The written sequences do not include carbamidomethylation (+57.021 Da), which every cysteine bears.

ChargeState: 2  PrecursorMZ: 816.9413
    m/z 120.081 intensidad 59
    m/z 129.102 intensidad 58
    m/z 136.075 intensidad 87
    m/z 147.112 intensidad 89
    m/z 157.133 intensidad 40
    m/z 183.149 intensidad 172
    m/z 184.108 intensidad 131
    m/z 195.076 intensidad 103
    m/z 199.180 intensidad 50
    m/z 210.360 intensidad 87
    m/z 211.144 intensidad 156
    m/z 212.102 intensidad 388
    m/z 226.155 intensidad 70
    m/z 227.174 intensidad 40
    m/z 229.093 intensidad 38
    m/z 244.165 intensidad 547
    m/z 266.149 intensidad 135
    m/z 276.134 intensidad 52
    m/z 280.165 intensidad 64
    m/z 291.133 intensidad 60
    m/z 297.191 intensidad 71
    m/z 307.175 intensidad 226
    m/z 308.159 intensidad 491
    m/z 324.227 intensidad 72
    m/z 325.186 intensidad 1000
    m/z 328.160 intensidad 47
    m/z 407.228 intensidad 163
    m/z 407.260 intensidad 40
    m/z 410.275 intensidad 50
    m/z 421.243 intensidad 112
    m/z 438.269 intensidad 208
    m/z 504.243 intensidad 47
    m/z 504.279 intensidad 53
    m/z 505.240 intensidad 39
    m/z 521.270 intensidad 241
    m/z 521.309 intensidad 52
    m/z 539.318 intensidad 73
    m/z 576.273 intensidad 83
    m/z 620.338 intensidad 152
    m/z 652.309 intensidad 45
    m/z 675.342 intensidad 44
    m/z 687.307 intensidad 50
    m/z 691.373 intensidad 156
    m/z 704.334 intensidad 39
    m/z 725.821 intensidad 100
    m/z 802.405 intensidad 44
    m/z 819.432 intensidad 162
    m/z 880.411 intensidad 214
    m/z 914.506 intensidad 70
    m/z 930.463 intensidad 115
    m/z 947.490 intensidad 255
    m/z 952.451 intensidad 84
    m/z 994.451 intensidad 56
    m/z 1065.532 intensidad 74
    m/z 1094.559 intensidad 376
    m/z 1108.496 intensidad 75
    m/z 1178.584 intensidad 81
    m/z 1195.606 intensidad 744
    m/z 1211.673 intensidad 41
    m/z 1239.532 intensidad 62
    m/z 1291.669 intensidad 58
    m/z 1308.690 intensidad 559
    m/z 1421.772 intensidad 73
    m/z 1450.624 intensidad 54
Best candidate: NPILTFQQAVNYPK
Conf.: firm, 99%
Runners-up: none
Monoisotopic mass: 1631.8671 Da
Share of listed intensity explained: 83%
Assignments:
    m/z 120.081 intensidad 59 <immonium F>
    m/z 129.102 intensidad 58 <y1-H2O>
    m/z 136.075 intensidad 87 <immonium Y>
    m/z 147.112 intensidad 89 <y1>
    m/z 157.133 intensidad 40 <?>
    m/z 183.149 intensidad 172 <int. PI-CO>
    m/z 184.108 intensidad 131 <a2>
    m/z 195.076 intensidad 103 <b2-NH3>
    m/z 199.180 intensidad 50 <int. IL-CO>
    m/z 210.360 intensidad 87 <?>
    m/z 211.144 intensidad 156 <int. PI>
    m/z 212.102 intensidad 388 <b2>
    m/z 226.155 intensidad 70 <y2-H2O>
    m/z 227.174 intensidad 40 <int. IL>
    m/z 229.093 intensidad 38 <?>
    m/z 244.165 intensidad 547 <y2>
    m/z 266.149 intensidad 135 <?>
    m/z 276.134 intensidad 52 <int. FQ>
    m/z 280.165 intensidad 64 <?>
    m/z 291.133 intensidad 60 <?>
    m/z 297.191 intensidad 71 <a3>
    m/z 307.175 intensidad 226 <b3-H2O>
    m/z 308.159 intensidad 491 <b3-NH3>
    m/z 324.227 intensidad 72 <int. PIL>
    m/z 325.186 intensidad 1000 <b3>
    m/z 328.160 intensidad 47 <int. QQA>
    m/z 407.228 intensidad 163 <y3>
    m/z 407.260 intensidad 40 <?>
    m/z 410.275 intensidad 50 <a4>
    m/z 421.243 intensidad 112 <b4-NH3>
    m/z 438.269 intensidad 208 <b4>
    m/z 504.243 intensidad 47 <y4-NH3>
    m/z 504.279 intensidad 53 <?>
    m/z 505.240 intensidad 39 <int. TFQQ>
    m/z 521.270 intensidad 241 <y4>
    m/z 521.309 intensidad 52 <b5-H2O>
    m/z 539.318 intensidad 73 <b5>
    m/z 576.273 intensidad 83 <?>
    m/z 620.338 intensidad 152 <y5>
    m/z 652.309 intensidad 45 <?>
    m/z 675.342 intensidad 44 <?>
    m/z 687.307 intensidad 50 <?>
    m/z 691.373 intensidad 156 <y6>
    m/z 704.334 intensidad 39 <?>
    m/z 725.821 intensidad 100 <?>
    m/z 802.405 intensidad 44 <y7-NH3>
    m/z 819.432 intensidad 162 <y7>
    m/z 880.411 intensidad 214 <?>
    m/z 914.506 intensidad 70 <?>
    m/z 930.463 intensidad 115 <y8-NH3>
    m/z 947.490 intensidad 255 <y8>
    m/z 952.451 intensidad 84 <?>
    m/z 994.451 intensidad 56 <?>
    m/z 1065.532 intensidad 74 <?>
    m/z 1094.559 intensidad 376 <y9>
    m/z 1108.496 intensidad 75 <?>
    m/z 1178.584 intensidad 81 <y10-NH3>
    m/z 1195.606 intensidad 744 <y10>
    m/z 1211.673 intensidad 41 <?>
    m/z 1239.532 intensidad 62 <?>
    m/z 1291.669 intensidad 58 <y11-NH3>
    m/z 1308.690 intensidad 559 <y11>
    m/z 1421.772 intensidad 73 <y12>
    m/z 1450.624 intensidad 54 <?>

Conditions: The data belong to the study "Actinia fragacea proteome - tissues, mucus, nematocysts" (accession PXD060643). organism=Actinia fragacea. Recorded for this sample: material: nematocysts; extract: SDT buffer protein extract, trypsin digest. The peptides result from digestion with trypsin. Instrument: Q Exactive HF.